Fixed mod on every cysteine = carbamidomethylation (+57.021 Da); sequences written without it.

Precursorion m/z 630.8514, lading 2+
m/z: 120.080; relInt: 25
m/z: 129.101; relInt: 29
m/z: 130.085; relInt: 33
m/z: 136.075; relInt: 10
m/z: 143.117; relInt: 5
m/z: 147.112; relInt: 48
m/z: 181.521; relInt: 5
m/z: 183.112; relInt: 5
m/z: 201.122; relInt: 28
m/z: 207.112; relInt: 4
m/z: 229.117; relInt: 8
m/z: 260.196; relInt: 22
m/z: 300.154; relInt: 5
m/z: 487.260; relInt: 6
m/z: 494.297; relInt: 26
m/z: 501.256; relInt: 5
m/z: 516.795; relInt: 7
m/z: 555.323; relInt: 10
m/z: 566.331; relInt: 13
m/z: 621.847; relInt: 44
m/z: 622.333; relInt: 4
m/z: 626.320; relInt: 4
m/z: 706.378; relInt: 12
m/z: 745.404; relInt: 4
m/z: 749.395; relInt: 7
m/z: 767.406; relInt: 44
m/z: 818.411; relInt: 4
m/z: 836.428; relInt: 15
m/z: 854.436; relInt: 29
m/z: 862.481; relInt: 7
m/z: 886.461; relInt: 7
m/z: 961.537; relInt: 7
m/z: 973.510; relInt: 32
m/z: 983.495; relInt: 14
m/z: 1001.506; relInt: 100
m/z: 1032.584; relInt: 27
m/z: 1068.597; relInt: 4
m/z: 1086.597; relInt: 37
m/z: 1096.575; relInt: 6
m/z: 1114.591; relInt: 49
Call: EVAVRPDSFIK (almost certain)
Calculated monoisotopic mass: 1259.6874 Da
Mass error: +0.7 ppm
Share of listed intensity explained: 92%
Protein: Iron-sulfur cluster biosynthesis family protein (KIW84_035019, A0A9D4Y1R8)
Position in protein: 397-407
Taxon: Pisum sativum
Order not fixed by the main ion series: P6-D7
Annotation:
m/z: 120.080; relInt: 25; id: immonium F
m/z: 129.101; relInt: 29; id: y1-H2O
m/z: 130.085; relInt: 33; id: y1-NH3
m/z: 136.075; relInt: 10; id: unknown
m/z: 143.117; relInt: 5; id: unknown
m/z: 147.112; relInt: 48; id: y1
m/z: 181.521; relInt: 5; id: unknown
m/z: 183.112; relInt: 5; id: unknown
m/z: 201.122; relInt: 28; id: a2
m/z: 207.112; relInt: 4; id: unknown
m/z: 229.117; relInt: 8; id: b2
m/z: 260.196; relInt: 22; id: y2
m/z: 300.154; relInt: 5; id: b3
m/z: 487.260; relInt: 6; id: unknown
m/z: 494.297; relInt: 26; id: y4
m/z: 501.256; relInt: 5; id: b9^2
m/z: 516.795; relInt: 7; id: y9^2
m/z: 555.323; relInt: 10; id: b5
m/z: 566.331; relInt: 13; id: y10^2
m/z: 621.847; relInt: 44; id: parent-H2O^2
m/z: 622.333; relInt: 4; id: parent-NH3^2
m/z: 626.320; relInt: 4; id: unknown
m/z: 706.378; relInt: 12; id: y6
m/z: 745.404; relInt: 4; id: unknown
m/z: 749.395; relInt: 7; id: b7-H2O
m/z: 767.406; relInt: 44; id: b7
m/z: 818.411; relInt: 4; id: unknown
m/z: 836.428; relInt: 15; id: b8-H2O
m/z: 854.436; relInt: 29; id: b8
m/z: 862.481; relInt: 7; id: y7
m/z: 886.461; relInt: 7; id: unknown
m/z: 961.537; relInt: 7; id: y8
m/z: 973.510; relInt: 32; id: a9
m/z: 983.495; relInt: 14; id: b9-H2O
m/z: 1001.506; relInt: 100; id: b9
m/z: 1032.584; relInt: 27; id: y9
m/z: 1068.597; relInt: 4; id: unknown
m/z: 1086.597; relInt: 37; id: a10
m/z: 1096.575; relInt: 6; id: b10-H2O
m/z: 1114.591; relInt: 49; id: b10

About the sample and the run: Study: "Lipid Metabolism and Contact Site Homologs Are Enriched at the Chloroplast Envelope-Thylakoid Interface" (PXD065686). The origin of the sample is Lathyrus oleraceus. Peptides were generated by digestion with trypsin. Acquired on Orbitrap Eclipse.